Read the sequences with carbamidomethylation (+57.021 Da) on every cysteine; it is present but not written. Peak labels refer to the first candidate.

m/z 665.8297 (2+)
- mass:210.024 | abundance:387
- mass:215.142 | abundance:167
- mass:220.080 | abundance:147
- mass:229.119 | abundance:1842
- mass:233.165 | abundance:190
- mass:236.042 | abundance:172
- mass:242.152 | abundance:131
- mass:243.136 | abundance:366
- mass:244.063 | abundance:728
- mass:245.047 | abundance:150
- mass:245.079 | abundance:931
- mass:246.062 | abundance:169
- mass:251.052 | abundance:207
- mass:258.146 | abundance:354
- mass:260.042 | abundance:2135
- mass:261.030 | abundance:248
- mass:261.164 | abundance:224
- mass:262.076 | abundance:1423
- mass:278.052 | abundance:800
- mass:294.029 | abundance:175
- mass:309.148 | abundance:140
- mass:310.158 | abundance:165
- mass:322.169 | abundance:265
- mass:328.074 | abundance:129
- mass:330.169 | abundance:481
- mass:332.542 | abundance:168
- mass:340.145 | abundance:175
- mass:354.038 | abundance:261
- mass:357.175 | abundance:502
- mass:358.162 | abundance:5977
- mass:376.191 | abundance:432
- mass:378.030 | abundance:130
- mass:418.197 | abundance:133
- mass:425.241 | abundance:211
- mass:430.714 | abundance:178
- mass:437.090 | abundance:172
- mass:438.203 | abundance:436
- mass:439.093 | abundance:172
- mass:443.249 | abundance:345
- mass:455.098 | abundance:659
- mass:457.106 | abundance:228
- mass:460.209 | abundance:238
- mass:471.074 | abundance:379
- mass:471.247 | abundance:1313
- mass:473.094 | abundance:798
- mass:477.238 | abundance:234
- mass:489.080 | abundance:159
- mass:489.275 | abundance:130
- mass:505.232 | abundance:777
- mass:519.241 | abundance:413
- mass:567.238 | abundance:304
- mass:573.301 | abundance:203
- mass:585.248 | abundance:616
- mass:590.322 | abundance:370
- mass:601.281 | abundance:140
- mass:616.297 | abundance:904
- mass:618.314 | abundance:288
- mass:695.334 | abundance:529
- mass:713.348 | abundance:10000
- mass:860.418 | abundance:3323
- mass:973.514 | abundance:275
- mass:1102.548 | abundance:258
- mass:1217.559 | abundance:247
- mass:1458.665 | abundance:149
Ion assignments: y4 519.241; y5 616.297; y6 713.348; y6^2 357.175; y7 860.418; y7^2 430.714; y8 973.514; y9 1102.548; y10 1217.559; b2 229.119; b3 358.162; b4 471.247; b5 618.314; y2-18 258.146; y6-18 695.334; a3 330.169; a4 443.249; a5 590.322; internal-EL 243.136; internal-DE 245.079; internal-PPNE 438.203; internal-DELF 505.232
Ranked matches: {"IDELFPPNEEK": "99%"}
Mods: none | Calculated mass: 1329.6452 Da | Intensity explained: 68% | Bonds covered: 7 of 10 | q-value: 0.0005 | Protein match: Lon protease homolog, mitochondrial (PIM1, P36775) | Protein positions: 280-290 | Species: Saccharomyces cerevisiae | Measured neutral mass: 1329.645 Da | Residues whose order the peaks leave open: N8-K11

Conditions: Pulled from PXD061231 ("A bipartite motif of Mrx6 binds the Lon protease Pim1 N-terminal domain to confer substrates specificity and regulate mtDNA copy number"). The sample under study is from Saccharomyces cerevisiae. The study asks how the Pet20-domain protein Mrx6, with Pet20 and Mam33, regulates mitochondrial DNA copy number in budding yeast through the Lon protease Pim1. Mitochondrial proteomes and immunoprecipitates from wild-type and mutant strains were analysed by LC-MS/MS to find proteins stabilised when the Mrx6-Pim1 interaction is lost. Sample conditions: material: mitochondria. Digest: trypsin. For these measurements the instrument was impact II. Note that fragments of known charge are reported as if singly charged.